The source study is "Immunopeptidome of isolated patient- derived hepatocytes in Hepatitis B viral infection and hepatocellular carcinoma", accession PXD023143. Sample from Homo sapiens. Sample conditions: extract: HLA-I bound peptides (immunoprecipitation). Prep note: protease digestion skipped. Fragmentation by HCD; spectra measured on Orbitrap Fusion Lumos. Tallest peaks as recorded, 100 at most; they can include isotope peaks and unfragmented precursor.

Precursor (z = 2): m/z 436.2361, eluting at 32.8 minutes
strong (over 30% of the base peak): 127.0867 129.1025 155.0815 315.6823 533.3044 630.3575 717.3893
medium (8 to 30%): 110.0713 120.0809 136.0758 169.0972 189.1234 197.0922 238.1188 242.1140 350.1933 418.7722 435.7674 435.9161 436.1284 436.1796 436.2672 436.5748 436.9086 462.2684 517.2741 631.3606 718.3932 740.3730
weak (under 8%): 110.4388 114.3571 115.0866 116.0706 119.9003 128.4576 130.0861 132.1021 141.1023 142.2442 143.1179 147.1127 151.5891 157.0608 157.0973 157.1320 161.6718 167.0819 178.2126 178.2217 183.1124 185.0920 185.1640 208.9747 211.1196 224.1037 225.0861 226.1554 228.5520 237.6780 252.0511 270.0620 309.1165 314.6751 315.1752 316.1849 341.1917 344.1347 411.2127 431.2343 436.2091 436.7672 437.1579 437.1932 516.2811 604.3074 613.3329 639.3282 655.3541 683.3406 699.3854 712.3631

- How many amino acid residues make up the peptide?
  9 residues.

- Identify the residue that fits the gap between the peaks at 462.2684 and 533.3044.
  The two peaks differ by 71.0360; this matches alanine (A), residue mass 71.0371.

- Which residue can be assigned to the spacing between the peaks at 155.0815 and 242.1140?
  Subtraction gives 87.0325, which matches the residue mass of serine (S) (87.0320).

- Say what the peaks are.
  132.1021 y_1
462.2684 y_4
533.3044 y_5
630.3575 y_6
315.6823 y_6++
717.3893 y_7
155.0815 b_2
242.1140 b_3
740.3730 b_8
516.2811 y_5-NH3
613.3329 y_6-NH3
699.3854 y_7-H2O
350.1933 y_7-H2O++
224.1037 b_3-H2O
127.0867 a_2
141.1023 internal-PA-CO
157.0973 internal-PS-CO
167.0819 internal-PS-H2O
169.0972 internal-PA
185.0920 internal-PS
316.1849 y_6++ iso1
631.3606 y_6 iso1
718.3932 y_7 iso1

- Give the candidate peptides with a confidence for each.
  GPSPASSRL
Posterior probability: 99%

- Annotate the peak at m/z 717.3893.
  m/z 717.3893 is labelled y_7, which refers to the last 7 residues (SPASSRL), charge 1+.

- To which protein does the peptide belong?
  Roundabout homolog 4 (ROBO4, Q8WZ75), residues 769 to 777.

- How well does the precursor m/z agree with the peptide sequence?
  Compared with the calculated m/z (436.2352), the error amounts to +2.0 ppm.

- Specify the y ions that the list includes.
  y1, y4, y5, y6 and y7.